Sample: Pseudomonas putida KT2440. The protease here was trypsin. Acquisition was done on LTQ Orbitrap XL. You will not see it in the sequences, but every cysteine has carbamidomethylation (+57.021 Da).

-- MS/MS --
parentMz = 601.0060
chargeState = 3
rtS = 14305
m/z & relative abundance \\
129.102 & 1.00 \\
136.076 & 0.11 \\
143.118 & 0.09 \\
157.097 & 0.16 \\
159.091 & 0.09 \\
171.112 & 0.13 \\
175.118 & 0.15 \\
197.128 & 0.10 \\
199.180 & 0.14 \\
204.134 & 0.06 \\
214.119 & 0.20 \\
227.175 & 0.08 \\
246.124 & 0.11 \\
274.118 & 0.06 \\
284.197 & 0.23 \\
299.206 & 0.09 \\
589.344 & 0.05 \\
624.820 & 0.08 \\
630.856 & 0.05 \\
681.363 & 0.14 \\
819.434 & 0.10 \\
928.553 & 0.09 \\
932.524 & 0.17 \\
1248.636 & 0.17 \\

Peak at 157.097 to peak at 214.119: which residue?
Between the peaks lies a gap of 57.022, matching glycine (G), for which the residue mass is 57.021.

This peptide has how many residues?
Length: 17 residues.

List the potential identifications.
GVGLLLGCVLTEAWKGK (prob. 0.99)

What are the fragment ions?
129.102 (a2) | 143.118 (internal GL-CO) | 157.097 (b2) | 159.091 (immonium W) | 171.112 (internal GL) | 199.180 (internal LL-CO) | 204.134 (y2) | 214.119 (b3) | 227.175 (internal LL) | 284.197 (internal GLL) | 589.344 (y5) | 624.820 (y11^2) | 681.363 (y12^2) | 819.434 (y7) | 932.524 (y8) | 1248.636 (y11)

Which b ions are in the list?
b2 and b3.